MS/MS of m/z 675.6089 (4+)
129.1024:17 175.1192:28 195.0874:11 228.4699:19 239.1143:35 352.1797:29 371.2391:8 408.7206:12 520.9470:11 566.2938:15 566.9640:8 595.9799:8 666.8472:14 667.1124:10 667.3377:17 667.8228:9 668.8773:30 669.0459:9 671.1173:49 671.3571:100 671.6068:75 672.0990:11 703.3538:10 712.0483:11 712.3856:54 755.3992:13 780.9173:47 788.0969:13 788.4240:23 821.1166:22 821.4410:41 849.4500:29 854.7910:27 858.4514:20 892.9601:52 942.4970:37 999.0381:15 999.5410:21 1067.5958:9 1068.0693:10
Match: HTVVEHLVSHHSPQRTESPGIPVR
Chance of being right: 0.99
Modified residues: none | Bond coverage: 12 of 23
Peak assignments:
| m/z | ion |
|---|---|
| 175.1192 | y1+ |
| 371.2391 | y3+ |
| 668.8773 | y12++ |
| 712.3856 | y13++ |
| 780.9173 | y14++ |
| 520.9470 | y14+++ |
| 849.4500 | y15++ |
| 892.9601 | y16++ |
| 942.4970 | y17++ |
| 999.0381 | y18++ |
| 712.0483 | y19+++ |
| 854.7910 | y23+++ |
| 239.1143 | b2+ |
| 566.2938 | b5+ |
| 703.3538 | b6+ |
| 352.1797 | b6++ |
| 408.7206 | b7++ |
| 671.3571 | precursor-NH3++++ |
| 671.6068 | precursor-NH3++++ isotope |
| 999.5410 | y18++ isotope |

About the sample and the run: The origin of the sample is Homo sapiens. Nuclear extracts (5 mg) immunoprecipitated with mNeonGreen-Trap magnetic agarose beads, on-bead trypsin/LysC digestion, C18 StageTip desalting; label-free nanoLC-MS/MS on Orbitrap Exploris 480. Experimental condition: strain: HEK-293T; material: nuclear extract; extract: mNeonGreen-Trap immunoprecipitation. The digesting enzyme was trypsin. Instrument: Orbitrap Exploris 480, HCD.